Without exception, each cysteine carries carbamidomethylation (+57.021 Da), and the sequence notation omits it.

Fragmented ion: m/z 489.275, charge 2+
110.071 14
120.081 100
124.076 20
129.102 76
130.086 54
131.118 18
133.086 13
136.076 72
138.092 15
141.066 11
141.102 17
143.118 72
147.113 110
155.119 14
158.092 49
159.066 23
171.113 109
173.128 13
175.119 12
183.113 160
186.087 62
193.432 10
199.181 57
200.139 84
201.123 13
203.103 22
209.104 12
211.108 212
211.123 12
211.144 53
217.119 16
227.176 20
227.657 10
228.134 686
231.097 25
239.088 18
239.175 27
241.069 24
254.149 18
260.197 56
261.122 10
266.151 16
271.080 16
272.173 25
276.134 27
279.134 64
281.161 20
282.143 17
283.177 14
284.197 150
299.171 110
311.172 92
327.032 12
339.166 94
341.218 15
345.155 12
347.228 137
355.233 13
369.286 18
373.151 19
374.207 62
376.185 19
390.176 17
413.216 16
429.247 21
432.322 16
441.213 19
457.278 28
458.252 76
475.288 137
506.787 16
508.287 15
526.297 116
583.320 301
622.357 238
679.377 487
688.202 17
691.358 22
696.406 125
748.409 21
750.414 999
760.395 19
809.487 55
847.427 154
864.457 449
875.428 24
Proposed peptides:
  INAGFQSLK (99%)
Modifications: none
Molecular formula: C44H72N12O13
Bonds covered: 8 of 8
Measured neutral mass: 976.535 Da
Stretches of unproven order: none
Fragment annotation: 120.081 is imm(F) | 129.102 is y1-H2O | 130.086 is y1-NH3 | 147.113 is y1 | 158.092 is internal-NA-CO | 173.128 is internal-SL-CO | 183.113 is internal-SL-H2O | 186.087 is internal-NA | 200.139 is a2 | 201.123 is internal-SL | 211.108 is b2-NH3 | 228.134 is b2 | 260.197 is y2 | 276.134 is internal-FQ | 281.161 is b3-H2O | 282.143 is b3-NH3 | 299.171 is b3 | 339.166 is b4-NH3 | 347.228 is y3 | 390.176 is internal-NAGF | 457.278 is y4-H2O | 475.288 is y4 | 622.357 is y5 | 679.377 is y6 | 750.414 is y7 | 847.427 is y8-NH3 | 864.457 is y8

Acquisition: This one is from Homo sapiens. Ions fragmented via HCD.